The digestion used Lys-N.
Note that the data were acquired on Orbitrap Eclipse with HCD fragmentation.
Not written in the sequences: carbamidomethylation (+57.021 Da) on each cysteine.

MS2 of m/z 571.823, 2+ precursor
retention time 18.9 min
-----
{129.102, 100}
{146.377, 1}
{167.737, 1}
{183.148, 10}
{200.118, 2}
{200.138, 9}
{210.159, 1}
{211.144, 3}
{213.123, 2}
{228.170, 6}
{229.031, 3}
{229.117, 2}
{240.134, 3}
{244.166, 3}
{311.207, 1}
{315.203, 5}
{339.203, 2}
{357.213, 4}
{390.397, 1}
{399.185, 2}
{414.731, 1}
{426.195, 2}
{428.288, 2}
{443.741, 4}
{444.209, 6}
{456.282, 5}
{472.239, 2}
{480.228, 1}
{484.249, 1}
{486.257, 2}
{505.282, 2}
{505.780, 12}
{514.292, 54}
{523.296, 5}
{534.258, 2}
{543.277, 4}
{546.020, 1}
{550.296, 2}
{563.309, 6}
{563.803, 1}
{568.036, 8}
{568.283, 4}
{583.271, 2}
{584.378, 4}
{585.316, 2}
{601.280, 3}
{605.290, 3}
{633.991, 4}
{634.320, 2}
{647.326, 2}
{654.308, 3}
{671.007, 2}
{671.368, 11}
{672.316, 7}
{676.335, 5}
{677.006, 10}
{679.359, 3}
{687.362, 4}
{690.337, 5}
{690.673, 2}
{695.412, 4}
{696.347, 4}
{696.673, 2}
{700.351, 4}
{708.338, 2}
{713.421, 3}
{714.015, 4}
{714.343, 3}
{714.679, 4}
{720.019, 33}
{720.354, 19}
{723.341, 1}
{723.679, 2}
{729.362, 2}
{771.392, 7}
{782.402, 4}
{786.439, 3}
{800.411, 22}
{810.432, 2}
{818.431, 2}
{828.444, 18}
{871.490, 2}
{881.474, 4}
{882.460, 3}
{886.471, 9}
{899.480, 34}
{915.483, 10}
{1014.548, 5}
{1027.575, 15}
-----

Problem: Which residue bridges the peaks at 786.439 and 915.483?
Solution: That is a gap of 129.044, so it matches glutamate (E) (residue mass 129.043).

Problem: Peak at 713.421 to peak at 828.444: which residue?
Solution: The residue matching the gap of 115.023 is aspartate (D), residue mass 115.027.

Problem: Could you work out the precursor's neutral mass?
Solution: 1141.631 Da, from (m/z − 1.00728) × 2.

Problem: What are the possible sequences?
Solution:
1. KVEVKEDAKP | confident

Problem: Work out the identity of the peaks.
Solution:
mz,ion
210.159,b2-H2O
211.144,b2-NH3
228.170,b2
244.166,y2
315.203,y3
339.203,b3-H2O
357.213,b3
414.731,b7^2
428.288,a4
444.209,KEDA internal
456.282,b4
472.239,VKED internal
486.257,EVKE internal
505.282,b9-H2O^2
505.780,b9-NH3^2
514.292,b9^2
563.309,precursor-NH3^2
584.378,b5
687.362,y6
695.412,b6-H2O
713.421,b6
786.439,y7
810.432,b7-H2O
828.444,b7
871.490,a8
881.474,b8-H2O
882.460,b8-NH3
899.480,b8
915.483,y8
1014.548,y9
1027.575,b9